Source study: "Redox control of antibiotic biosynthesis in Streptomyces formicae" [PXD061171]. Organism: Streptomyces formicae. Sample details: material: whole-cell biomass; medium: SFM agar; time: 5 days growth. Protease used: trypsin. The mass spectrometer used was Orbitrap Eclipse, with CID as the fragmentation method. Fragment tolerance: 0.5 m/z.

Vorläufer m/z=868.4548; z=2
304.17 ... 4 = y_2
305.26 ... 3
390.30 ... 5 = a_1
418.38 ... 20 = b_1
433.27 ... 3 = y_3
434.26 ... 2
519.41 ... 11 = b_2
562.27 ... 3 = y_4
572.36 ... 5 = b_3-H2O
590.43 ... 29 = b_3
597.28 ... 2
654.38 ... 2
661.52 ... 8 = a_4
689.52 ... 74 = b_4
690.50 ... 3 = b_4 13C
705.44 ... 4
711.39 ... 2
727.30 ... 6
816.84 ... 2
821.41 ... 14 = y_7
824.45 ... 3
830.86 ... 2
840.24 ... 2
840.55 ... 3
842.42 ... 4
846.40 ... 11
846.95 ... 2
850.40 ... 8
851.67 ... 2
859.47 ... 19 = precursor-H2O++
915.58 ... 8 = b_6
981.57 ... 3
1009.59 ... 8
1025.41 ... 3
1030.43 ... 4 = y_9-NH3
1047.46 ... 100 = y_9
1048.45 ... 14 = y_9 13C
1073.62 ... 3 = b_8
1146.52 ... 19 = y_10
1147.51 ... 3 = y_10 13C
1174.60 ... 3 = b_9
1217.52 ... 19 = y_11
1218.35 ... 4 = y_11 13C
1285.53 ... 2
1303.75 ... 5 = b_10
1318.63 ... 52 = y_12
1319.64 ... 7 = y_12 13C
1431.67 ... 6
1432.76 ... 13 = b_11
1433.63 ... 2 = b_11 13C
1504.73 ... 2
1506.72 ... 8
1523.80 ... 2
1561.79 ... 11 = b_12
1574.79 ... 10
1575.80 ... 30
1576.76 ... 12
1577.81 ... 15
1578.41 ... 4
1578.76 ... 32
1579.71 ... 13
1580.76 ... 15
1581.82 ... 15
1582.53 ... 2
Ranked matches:
- [TMTpro]-LTAVPESATEEER 0.99
Modified residues: a TMTpro tag on the N-terminus; Calculated monoisotopic mass: 1734.8960 Da; Bond coverage: 10 of 12; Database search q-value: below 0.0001; Residues whose order the peaks leave open: P5-E6, S7-A8